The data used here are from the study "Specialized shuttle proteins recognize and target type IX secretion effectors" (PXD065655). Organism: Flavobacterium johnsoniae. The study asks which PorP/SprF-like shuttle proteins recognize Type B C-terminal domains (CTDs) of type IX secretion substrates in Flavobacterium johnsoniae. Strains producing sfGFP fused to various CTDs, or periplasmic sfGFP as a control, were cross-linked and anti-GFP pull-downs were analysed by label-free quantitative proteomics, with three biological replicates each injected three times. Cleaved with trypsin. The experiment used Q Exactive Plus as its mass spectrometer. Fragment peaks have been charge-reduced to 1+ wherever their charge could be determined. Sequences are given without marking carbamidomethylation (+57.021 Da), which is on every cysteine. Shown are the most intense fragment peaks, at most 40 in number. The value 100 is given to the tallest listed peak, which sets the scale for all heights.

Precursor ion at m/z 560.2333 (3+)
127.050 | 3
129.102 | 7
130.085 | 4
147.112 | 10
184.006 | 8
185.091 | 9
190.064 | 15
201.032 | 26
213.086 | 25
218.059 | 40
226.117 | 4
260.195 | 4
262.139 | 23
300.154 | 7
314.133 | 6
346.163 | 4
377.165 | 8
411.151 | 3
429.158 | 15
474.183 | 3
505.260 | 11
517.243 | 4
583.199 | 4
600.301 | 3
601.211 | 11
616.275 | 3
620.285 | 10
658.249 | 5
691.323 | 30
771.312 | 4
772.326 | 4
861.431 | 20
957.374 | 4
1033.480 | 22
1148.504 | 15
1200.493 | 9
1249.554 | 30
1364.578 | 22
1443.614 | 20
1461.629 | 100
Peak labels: [(1461.63, "y14"), (218.06, "b2"), (691.32, "y6"), (1249.55, "y12"), (213.09, "int(PD)"), (262.14, "y2"), (1033.48, "y10"), (1364.58, "y13"), (861.43, "y8"), (1443.61, "y14-18"), (1148.50, "y11"), (190.06, "a2"), (429.16, "int(PDTD)"), (601.21, "int(PDTDGD)"), (505.26, "y4"), (147.11, "y1"), (620.29, "y5"), (185.09, "int(PD-28)"), (377.17, "y3"), (129.10, "y1-18"), (300.15, "int(IAD)"), (314.13, "int(PDT)"), (130.09, "y1-17"), (517.24, "y10^2"), (346.16, "y6^2"), (474.18, "int(DKDD)"), (616.28, "y12-18^2")]
Ranking: {"GCPDTDGDGIADKDDK": "99%"}
Cleavages seen: 12 of 15; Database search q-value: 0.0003; Precursor neutral mass: 1677.678 Da; Order taken from the database: G1-C2, G7-D8, G9-I10